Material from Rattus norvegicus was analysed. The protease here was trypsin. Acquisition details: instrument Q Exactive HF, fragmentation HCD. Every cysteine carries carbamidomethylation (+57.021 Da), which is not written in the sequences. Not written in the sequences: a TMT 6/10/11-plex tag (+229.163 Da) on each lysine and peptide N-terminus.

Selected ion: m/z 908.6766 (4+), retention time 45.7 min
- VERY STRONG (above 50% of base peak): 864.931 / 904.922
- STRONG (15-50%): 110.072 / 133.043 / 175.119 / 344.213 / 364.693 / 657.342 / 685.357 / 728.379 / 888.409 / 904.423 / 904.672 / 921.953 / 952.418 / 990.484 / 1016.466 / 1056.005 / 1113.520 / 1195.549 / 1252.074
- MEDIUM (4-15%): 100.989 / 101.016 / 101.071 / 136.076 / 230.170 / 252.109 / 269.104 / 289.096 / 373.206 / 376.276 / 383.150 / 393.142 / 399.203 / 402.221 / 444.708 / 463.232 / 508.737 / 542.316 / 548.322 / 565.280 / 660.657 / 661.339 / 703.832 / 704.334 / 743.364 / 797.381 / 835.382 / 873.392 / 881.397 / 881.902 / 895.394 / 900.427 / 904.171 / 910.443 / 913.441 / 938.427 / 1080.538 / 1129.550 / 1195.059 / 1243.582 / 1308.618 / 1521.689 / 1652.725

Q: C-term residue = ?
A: Arginine, written R.

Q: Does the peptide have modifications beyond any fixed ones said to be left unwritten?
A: The answer is no.

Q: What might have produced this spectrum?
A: NPTDACQLNYDMHNPFDICAASYRPIYR
Chance of being right: 99%
Also possible: none

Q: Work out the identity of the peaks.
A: 101.071 -> imm Q; 110.072 -> imm H; 133.043 -> imm C(cam); 136.076 -> imm Y; 175.119 -> y(1); 230.170 -> intact tag; 252.109 -> int. HN; 289.096 -> int. CQ; 344.213 -> b(1); 383.150 -> int. MHN; 393.142 -> int. NYD; 542.316 -> b(3); 548.322 -> y(4); 657.342 -> b(4); 660.657 -> y(16)^3+; 685.357 -> y(11)^2+; 704.334 -> y(17)^3+; 728.379 -> b(5); 864.931 -> y(14)^2+; 888.409 -> b(6); 895.394 -> b(13)^2+; 904.171 -> p-18^4+; 904.423 -> p-17^4+; 904.672 -> p-17^4+ M+1; 904.922 -> p-17^4+ M+2; 913.441 -> y(15)-17^2+; 921.953 -> y(15)^2+; 952.418 -> b(14)^2+; 990.484 -> y(16)^2+; 1016.466 -> b(7); 1056.005 -> y(17)^2+; 1113.520 -> y(18)^2+; 1129.550 -> b(8); 1195.059 -> y(19)^2+; 1243.582 -> b(9); 1252.074 -> y(20)^2+; 1308.618 -> y(21)^2+; 1521.689 -> b(11); 1652.725 -> b(12)

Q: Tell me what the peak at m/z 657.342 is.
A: The identity of the m/z 657.342 peak is b(4): the first 4 residues (NPTD), charge 1+.